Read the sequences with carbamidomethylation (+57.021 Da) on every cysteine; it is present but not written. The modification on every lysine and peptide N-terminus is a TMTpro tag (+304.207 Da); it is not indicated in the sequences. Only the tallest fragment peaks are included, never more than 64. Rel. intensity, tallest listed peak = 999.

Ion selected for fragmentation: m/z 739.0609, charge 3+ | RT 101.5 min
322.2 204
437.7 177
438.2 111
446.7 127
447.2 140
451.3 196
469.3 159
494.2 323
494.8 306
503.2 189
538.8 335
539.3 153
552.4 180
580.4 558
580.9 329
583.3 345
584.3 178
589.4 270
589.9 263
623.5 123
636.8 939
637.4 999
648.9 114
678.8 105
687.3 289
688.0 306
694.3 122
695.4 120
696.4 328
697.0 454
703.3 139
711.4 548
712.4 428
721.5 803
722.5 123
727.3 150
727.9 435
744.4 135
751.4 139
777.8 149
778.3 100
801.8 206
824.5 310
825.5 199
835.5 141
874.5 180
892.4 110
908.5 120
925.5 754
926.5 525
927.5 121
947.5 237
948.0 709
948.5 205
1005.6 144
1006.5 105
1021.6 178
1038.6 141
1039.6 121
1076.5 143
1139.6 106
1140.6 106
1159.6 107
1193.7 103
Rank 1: DENQTLATITLQNFFR (high)
Formula: C92[13C]7H156N24[15N]2O31; Intensity explained: 43%; Cleavages seen: 10 of 15; Protein's organism: Streptomyces formicae; Neutral mass: 2214.161 Da; Stretches of unproven order: D1-T5, F15-R16
Fragment matches:
b9-H2O++ 636.8
y7 925.5
b14++ 948.0
b8-H2O++ 580.4
y5 711.4
y7 13C 926.5
y4 583.3
b10++ 696.4
y6 824.5
b8++ 589.4
y2 322.2
y6 13C 825.5
y3-H2O 451.3
y3 469.3
b6 1005.6
b7 1076.5
y8 1038.6
y5-NH3 694.3
y7-NH3 908.5
b5 892.4
b8-H2O 1159.6
y9 1139.6
b6 13C 1006.5

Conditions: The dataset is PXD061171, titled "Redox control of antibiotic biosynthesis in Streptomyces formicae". Sample origin: Streptomyces formicae. Experimental condition: material: whole-cell biomass; medium: SFM agar; time: 5 days growth. The protease used was trypsin. Acquired on Orbitrap Eclipse with CID. Fragments were measured at unit resolution, so match them within 0.5 m/z.